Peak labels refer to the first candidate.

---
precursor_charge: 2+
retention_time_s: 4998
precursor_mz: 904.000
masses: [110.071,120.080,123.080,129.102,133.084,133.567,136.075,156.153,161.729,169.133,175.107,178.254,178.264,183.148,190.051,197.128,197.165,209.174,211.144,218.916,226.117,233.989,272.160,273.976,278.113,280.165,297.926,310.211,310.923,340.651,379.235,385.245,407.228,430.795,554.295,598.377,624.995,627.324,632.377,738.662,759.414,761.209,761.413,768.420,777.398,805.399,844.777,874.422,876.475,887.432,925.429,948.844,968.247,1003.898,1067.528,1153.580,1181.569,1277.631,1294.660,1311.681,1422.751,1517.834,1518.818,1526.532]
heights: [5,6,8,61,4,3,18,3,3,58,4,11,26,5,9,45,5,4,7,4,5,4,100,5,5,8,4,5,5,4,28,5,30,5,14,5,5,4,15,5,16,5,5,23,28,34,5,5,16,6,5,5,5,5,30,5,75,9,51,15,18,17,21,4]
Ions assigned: y2 175.107, y3 272.160, y4 385.245, b4 407.228, b5 554.295, b7 805.399, b9 1067.528, b10 1181.569, b11 1294.660, b12 1422.751, b13^2+ 768.420, b8-NH3 887.432, b11-NH3 1277.631, b13-H2O 1517.834, b13-NH3 1518.818, b13-H2O^2+ 759.414, a3 280.165, a4 379.235, a7 777.398, a10 1153.580, int(PV-CO) 169.133, int(LP-CO) 183.148, int(PV) 197.128, int(LP) 211.144, int(YN) 278.113, int(LPV) 310.211, imm H 110.071, imm F 120.080, imm Y 136.075
Proposed sequence: [Gln->pyro-Glu]-QPVVFNHVYNIKLPVG [99%]
PTMs: cyclisation to pyroglutamate on the N-terminus
Chemical formula: C87H131N21O21
From protein: Tenascin (TNC, P24821)
Protein's organism: Homo sapiens
Measured neutral mass: 1805.985 Da
Order not fixed by the main ion series: Q1-V4, N6-H7, V8-Y9, V15-G16

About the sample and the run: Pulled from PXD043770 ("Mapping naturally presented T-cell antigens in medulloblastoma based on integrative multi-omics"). Sample organism: Homo sapiens. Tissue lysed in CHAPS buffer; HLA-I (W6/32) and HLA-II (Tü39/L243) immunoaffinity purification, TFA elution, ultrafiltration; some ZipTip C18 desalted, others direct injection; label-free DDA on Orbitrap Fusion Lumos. Sample details: material: brain tumor tissue; clinical group: medulloblastoma; extract: HLA class II immunoprecipitation (Tü39 and L243). The samples were not digested with a protease. Data were collected with HCD fragmentation on Orbitrap Fusion Lumos.